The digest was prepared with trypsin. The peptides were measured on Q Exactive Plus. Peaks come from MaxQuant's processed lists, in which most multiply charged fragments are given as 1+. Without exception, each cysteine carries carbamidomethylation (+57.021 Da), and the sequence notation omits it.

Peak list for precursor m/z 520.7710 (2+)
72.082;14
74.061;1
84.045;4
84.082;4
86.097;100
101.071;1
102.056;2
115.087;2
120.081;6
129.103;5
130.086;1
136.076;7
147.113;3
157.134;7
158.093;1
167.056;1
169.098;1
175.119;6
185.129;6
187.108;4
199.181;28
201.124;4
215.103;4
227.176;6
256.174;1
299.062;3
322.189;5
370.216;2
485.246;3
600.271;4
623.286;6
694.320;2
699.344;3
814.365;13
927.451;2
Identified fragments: 256.174 y2 | 370.216 y3 | 485.246 y4 | 600.271 y5 | 699.344 y6 | 814.365 y7 | 927.451 y8 | 227.176 b2 | 199.181 a2 | 187.108 internal DV-CO | 215.103 internal DV | 72.082 immonium V | 74.061 immonium T | 86.097 immonium L/I
Candidates: {"LLDVDDNTK[Label:13C(6)15N(2)]": "almost certain"}
Elemental formula: C37[13C]6H73N9[15N]2O18
Calculated mass: 1039.5277 Da
Precursor error: -0.2 ppm
Intensity explained: 71%
Cleavages seen: 7 of 8
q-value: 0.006
Observed mass: 1039.527 Da